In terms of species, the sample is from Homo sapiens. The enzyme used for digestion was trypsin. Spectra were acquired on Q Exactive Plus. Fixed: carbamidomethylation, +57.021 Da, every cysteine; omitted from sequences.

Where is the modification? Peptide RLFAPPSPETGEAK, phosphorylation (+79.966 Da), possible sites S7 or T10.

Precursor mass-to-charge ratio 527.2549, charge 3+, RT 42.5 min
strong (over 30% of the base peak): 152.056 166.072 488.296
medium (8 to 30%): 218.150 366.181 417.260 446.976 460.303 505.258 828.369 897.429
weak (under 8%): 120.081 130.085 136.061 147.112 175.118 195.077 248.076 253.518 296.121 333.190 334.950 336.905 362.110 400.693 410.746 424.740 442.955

The assignment to S7 agrees with y7++ at 366.181 and y5 at 505.258, while the assignment to T10 does not. The modification is located at S7, i.e. RLFAPPS[Phospho]PETGEAK.

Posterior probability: 99%
Fragment assignments:
| m/z | ion |
|---|---|
| 147.112 | y1 |
| 218.150 | y2 |
| 505.258 | y5 |
| 366.181 | y7++ |
| 417.260 | b3 |
| 488.296 | b4 |
| 130.085 | y1-NH3 |
| 400.693 | y8-H3PO4++ |
| 897.429 | y9-H3PO4 |
| 333.190 | b6-NH3++ |
| 424.740 | b8-H3PO4++ |
| 460.303 | a4 |
| 362.110 | PPS[Phospho] internal |
| 120.081 | immonium F |